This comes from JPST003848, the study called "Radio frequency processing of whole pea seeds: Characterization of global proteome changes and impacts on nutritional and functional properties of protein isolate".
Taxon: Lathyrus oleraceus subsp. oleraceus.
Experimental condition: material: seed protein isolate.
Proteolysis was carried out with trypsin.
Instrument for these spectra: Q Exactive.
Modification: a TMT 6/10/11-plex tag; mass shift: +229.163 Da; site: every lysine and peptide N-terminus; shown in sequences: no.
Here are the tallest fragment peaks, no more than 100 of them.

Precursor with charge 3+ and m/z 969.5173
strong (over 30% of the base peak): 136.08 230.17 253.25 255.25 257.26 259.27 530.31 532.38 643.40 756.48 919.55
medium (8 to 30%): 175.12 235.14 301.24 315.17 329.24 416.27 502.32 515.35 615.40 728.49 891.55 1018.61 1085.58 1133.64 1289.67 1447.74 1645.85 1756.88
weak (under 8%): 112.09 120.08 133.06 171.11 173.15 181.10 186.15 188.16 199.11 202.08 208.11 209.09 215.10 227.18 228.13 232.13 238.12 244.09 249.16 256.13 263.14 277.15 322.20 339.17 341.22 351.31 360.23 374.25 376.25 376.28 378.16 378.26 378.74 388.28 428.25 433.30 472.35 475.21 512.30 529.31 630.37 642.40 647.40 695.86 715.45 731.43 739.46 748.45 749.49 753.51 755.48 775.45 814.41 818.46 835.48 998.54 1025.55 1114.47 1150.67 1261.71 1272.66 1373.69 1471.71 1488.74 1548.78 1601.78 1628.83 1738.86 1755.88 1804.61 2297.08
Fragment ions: y1 +R = 175.12; y2 +K = 532.38; y3 +D = 647.40; y4 +T = 748.45; y5 +S = 835.48; y6 +Y = 998.54; y7 +S = 1085.58; y9 +GF = 1289.67; y10 2+ +T = 695.86; y11 +G = 1447.74; y12 +T = 1548.78; y13 +P = 1645.85; b1 +V = 329.24; b2 +S = 416.27; b3 +N = 530.31; b4 +L = 643.40; b5 +L = 756.48; b6 +Y = 919.55; b7 +V = 1018.61; b8 +D = 1133.64; b9 +Q = 1261.71; y2-NH3 = 515.35; y3-NH3 = 630.37; y4-NH3 = 731.43; y5-NH3 = 818.46; y10-NH3 = 1373.69; y13-H2O 2+ = 814.41; y14-H2O = 1755.88; y14-NH3 = 1756.88; b3-H2O = 512.30; b5-NH3 = 739.46; a1 = 301.24; a2 = 388.28; a3 = 502.32; a4 = 615.40; a5 = 728.49; a6 = 891.55; int(PT-CO) = 171.11; int(PT-H2O) = 181.10; int(PT) = 199.11; int(SN) = 202.08; int(VD) = 215.10; int(LL) = 227.18; int(NL) = 228.13; int(YV-CO) = 235.14; int(PTG-H2O) = 238.12; int(DQ) = 244.09; int(LY-CO) = 249.16; int(PTG) = 256.13; int(YV) = 263.14; int(LY) = 277.15; int(SNL) = 315.17; int(NLL) = 341.22; int(YVD) = 378.16; int(SNLL) = 428.25; immonium R-NH3 = 112.09; immonium F = 120.08; immonium Y = 136.08; intact tag = 230.17
Best candidate: VSNLLYVDQPTGTGFSYSTDKR (confidence 99%)
Modified residues: only the fixed ones | Molecular formula: C124[13C]8H206N30[15N]2O41 | Calculated monoisotopic mass: 2905.5227 Da | Error: +2.5 ppm | Bond coverage: 20 of 21 | Protein: Carboxypeptidase (KIW84_064906, A0A9D4WDI8) | Species: Pisum sativum